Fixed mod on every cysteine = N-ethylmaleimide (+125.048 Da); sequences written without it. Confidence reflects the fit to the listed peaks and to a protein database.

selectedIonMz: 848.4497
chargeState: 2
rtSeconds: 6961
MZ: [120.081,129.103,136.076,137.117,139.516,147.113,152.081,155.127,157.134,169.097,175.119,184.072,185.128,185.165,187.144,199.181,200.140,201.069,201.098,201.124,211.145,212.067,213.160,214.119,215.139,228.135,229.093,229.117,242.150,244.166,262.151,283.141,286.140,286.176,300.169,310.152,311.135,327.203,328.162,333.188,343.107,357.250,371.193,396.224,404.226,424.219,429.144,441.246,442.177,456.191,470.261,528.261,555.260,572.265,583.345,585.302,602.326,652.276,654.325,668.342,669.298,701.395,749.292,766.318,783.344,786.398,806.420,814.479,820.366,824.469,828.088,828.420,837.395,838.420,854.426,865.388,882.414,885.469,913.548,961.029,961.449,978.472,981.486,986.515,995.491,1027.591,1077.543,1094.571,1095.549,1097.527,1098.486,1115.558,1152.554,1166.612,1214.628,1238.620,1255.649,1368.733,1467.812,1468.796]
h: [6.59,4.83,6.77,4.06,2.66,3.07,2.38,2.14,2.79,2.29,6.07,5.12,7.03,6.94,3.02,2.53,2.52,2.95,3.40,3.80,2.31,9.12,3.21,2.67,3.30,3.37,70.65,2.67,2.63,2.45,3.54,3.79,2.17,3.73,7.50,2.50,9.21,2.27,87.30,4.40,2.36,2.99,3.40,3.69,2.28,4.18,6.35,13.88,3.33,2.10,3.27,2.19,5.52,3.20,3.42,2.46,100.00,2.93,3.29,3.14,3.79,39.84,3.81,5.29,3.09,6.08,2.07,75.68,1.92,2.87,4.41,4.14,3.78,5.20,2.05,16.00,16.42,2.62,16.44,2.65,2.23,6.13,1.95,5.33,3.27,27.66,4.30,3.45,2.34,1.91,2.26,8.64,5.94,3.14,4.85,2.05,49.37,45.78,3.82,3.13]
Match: NNVLCNVIVPTAASR
Estimated probability: 0.99
PTMs: only the fixed ones | Monoisotopic mass: 1694.8774 Da | Precursor error: +4.4 ppm | Explained intensity: 77% | Backbone bonds with an ion: 12 of 14 | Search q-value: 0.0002 | Observed mass: 1694.885 Da
Peak identities:
175.119	y1
185.165	internal VL-CO
201.098	a2
212.067	b2-NH3
213.160	internal VL
214.119	internal NV
229.093	b2
262.151	y2
300.169	a3
310.152	b3-H2O
311.135	b3-NH3
327.203	internal NVL
328.162	b3
333.188	y3
343.107	internal CN
404.226	y4
424.219	b4-NH3
441.246	b4
442.177	internal CNV
456.191	internal LCN
555.260	internal NVLC
585.302	y6-NH3
602.326	y6
652.276	b5-NH3
669.298	b5
701.395	y7
766.318	b6-NH3
783.344	b6
814.479	y8
854.426	a7
865.388	b7-NH3
882.414	b7
913.548	y9
978.472	b8-NH3
995.491	b8
1027.591	y10
1077.543	b9-NH3
1094.571	b9
1238.620	y11-NH3
1255.649	y11
1368.733	y12
1467.812	y13

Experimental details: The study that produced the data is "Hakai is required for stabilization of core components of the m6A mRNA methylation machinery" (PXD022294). Sample origin: Drosophila melanogaster. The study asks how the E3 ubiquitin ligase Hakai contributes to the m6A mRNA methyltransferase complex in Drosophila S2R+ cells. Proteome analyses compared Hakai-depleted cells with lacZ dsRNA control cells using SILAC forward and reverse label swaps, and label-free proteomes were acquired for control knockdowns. Sample details: strain: S2R+; material: cells; silac mix: Hakai knockdown (heavy) vs lacZ control knockdown (light), forward. Protein digestion was performed with trypsin. Instrument: Q Exactive Plus, HCD.